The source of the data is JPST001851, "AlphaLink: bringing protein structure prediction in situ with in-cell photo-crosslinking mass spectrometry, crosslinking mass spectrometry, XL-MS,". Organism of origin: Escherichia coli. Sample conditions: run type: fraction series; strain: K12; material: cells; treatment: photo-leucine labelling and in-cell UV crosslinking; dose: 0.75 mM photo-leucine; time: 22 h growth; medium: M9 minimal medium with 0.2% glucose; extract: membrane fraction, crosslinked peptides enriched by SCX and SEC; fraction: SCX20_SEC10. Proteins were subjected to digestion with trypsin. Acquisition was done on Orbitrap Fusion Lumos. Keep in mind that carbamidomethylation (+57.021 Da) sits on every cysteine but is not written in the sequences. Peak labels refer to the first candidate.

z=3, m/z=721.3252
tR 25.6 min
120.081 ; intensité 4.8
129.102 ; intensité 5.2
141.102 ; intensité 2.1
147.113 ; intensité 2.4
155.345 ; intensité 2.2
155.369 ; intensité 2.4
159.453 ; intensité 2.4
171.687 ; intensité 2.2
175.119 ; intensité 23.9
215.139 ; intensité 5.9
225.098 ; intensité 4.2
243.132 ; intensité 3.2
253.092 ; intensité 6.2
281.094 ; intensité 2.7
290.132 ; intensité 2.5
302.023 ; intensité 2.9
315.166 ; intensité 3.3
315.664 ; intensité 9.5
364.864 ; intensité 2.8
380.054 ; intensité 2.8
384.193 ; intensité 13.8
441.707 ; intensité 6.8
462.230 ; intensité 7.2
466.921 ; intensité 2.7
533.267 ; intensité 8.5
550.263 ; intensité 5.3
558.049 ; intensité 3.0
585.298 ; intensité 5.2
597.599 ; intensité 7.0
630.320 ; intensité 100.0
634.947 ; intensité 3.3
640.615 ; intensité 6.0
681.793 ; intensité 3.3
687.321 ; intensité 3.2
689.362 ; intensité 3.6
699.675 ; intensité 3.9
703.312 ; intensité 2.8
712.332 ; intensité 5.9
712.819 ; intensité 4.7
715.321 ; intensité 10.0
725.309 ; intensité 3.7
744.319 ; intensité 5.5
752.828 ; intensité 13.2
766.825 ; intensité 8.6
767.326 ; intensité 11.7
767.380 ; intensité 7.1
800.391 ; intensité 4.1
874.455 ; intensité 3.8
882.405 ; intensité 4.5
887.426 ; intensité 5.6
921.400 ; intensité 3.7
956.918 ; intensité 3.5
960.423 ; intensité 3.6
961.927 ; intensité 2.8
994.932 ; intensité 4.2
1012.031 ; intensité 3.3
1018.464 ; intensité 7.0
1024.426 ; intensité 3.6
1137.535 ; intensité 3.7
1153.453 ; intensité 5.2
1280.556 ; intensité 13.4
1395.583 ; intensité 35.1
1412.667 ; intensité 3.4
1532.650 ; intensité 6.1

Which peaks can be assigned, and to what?
175.119  y(1)
462.230  y(4)
533.267  y(5)
630.320  y(6)
315.664  y(6) 2+
767.380  y(7)
384.193  y(7) 2+
882.405  y(8)
441.707  y(8) 2+
681.793  y(12) 2+
725.309  y(13) 2+
597.599  y(16) 3+
960.423  y(17) 2+
640.615  y(17) 3+
243.132  b(2)
585.298  b(5)
800.391  b(7)
887.426  b(8)
1018.464  b(9)
1280.556  b(11)
1395.583  b(12)
1532.650  b(13)
766.825  b(13) 2+
215.139  a(2)
715.321  precursor-H2O 3+
225.098  int(DH-CO)
253.092  int(DH)
120.081  Imm-F
767.326  b(13) 2+ M+1

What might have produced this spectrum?
LEEGRQSSMFDDHPASAER (very strong, 99%)